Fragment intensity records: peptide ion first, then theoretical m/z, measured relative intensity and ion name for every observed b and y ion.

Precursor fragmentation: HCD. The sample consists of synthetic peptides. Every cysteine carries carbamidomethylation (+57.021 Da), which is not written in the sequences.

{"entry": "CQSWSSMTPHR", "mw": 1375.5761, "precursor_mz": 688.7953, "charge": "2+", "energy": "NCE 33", "msms": [[175.119, 327, "y1"], [289.096, 464, "b2"], [312.178, 30, "y2"], [376.129, 266, "b3"], [409.231, 446, "y3"], [510.278, 143, "y4"], [641.319, 133, "y5"], [728.351, 319, "y6"], [815.383, 722, "y7"], [1001.462, 438, "y8"], [1088.494, 1000, "y9"]]}

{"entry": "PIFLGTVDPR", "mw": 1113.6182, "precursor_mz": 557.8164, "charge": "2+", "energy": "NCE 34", "msms": [[175.119, 131, "y1"], [211.144, 222, "b2"], [272.172, 1000, "y2"], [358.213, 176, "b3"], [471.297, 25, "b4"], [486.267, 12, "y4"], [528.318, 7, "b5"], [587.315, 12, "y5"], [629.366, 6, "b6"], [644.336, 110, "y6"], [757.420, 71, "y7"], [843.461, 18, "b8"], [904.489, 184, "y8"], [1017.573, 27, "y9"]]}

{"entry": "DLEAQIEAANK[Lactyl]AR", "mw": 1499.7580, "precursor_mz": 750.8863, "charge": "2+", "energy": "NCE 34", "msms": [[175.119, 396, "y1"], [229.118, 485, "b2"], [246.156, 60, "y2"], [358.161, 389, "b3"], [429.198, 200, "b4"], [446.272, 49, "y3"], [557.257, 89, "b5"], [560.315, 152, "y4"], [631.352, 243, "y5"], [670.341, 44, "b6"], [702.389, 487, "y6"], [831.432, 1000, "y7"], [944.516, 768, "y8"], [1072.575, 346, "y9"], [1143.612, 335, "y10"], [1255.616, 30, "b11"], [1272.654, 74, "y11"]]}